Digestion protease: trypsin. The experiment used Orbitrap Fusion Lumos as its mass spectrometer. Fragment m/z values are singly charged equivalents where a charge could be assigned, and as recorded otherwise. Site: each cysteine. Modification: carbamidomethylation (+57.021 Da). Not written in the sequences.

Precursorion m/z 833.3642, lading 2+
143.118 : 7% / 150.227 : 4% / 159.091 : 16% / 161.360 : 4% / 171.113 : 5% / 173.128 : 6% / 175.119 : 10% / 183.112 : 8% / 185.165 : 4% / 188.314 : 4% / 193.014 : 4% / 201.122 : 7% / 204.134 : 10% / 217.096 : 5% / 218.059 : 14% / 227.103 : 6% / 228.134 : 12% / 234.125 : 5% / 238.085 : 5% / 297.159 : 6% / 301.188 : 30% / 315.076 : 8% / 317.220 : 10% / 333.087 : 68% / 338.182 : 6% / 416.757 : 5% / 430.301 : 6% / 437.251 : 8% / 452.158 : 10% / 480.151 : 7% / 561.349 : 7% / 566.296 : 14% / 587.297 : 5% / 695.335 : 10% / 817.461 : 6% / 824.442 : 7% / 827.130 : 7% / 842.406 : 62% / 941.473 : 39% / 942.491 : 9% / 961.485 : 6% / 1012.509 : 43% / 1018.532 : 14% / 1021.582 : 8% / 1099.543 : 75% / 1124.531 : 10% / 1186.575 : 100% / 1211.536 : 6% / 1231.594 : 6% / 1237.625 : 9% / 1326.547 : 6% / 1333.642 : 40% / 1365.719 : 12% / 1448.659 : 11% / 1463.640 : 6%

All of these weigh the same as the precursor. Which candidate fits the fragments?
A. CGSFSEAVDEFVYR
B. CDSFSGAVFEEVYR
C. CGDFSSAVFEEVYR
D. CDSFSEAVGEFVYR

C, namely CGDFSSAVFEEVYR. Count the b and y ions that match: 6 for A, 8 for B, 15 for C and 3 for D.

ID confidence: 99%
Explained peaks:
| m/z | ion |
|---|---|
| 175.119 | y1 |
| 338.182 | y2 |
| 437.251 | y3 |
| 566.296 | y4 |
| 695.335 | y5 |
| 842.406 | y6 |
| 941.473 | y7 |
| 1012.509 | y8 |
| 1099.543 | y9 |
| 1186.575 | y10 |
| 1333.642 | y11 |
| 1448.659 | y12 |
| 218.059 | b2 |
| 333.087 | b3 |
| 480.151 | b4 |
| 315.076 | b3-H2O |
| 452.158 | a4 |
| 143.118 | int(AV-CO) |
| 171.113 | int(AV) |